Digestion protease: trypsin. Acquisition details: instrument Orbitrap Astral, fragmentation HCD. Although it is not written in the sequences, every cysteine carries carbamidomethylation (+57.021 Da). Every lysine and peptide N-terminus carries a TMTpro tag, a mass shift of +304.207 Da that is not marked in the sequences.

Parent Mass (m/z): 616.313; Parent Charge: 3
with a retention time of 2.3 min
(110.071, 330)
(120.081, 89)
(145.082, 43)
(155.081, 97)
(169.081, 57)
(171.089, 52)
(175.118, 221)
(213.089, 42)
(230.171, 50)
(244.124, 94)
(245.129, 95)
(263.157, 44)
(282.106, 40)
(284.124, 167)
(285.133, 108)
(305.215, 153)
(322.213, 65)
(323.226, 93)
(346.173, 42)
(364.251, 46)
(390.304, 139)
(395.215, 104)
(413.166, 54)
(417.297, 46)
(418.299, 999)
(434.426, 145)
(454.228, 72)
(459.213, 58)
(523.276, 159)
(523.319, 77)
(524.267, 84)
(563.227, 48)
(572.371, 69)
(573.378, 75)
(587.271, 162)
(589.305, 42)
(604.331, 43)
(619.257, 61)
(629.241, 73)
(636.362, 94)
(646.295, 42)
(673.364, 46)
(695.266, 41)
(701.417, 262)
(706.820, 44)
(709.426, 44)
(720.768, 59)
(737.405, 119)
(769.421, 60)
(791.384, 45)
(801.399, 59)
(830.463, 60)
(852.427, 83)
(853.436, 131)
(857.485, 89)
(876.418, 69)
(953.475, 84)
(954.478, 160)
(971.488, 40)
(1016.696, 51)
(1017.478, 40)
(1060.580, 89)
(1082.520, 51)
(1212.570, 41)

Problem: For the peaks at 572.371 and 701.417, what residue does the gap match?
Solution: The distance between the peaks is 129.046, which fits the residue mass of glutamate (E), 129.043.

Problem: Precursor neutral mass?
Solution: The calculation (m/z − 1.00728) × 3 returns 1845.917 Da.

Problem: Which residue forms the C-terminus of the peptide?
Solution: Residue: arginine (R).

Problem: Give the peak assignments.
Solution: 175.118 is y1 +R; 459.213 is y3 +HM(ox); 587.271 is y4 +Q; 801.399 is y6 +TI; 1017.478 is y8 +TD; 418.299 is b1 +I; 572.371 is b3 +PG; 701.417 is b4 +E; 830.463 is b5 +E; 395.215 is y3-64; 523.276 is y4-64; 737.405 is y6-64; 852.427 is y7-64; 953.475 is y8-64; 1082.520 is y9-64; 390.304 is a1; 284.124 is internal PGE; 413.166 is internal PGEE; 629.241 is internal PGEETD; 110.071 is imm H; 305.215 is intact tag

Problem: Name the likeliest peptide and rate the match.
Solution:
1) IPGEETDTIQHM(ox)R [0.99]

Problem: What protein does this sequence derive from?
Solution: Carnitine O-palmitoyltransferase 1, liver isoform (CPT1A, P50416), residues 317 to 329.

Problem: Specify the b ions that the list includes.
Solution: b1, b3, b4 and b5.

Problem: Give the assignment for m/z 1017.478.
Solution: m/z 1017.478: y8, the last 8 residues (TDTIQHMR), charge 1+.

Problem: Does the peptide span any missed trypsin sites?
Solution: No missed cleavages.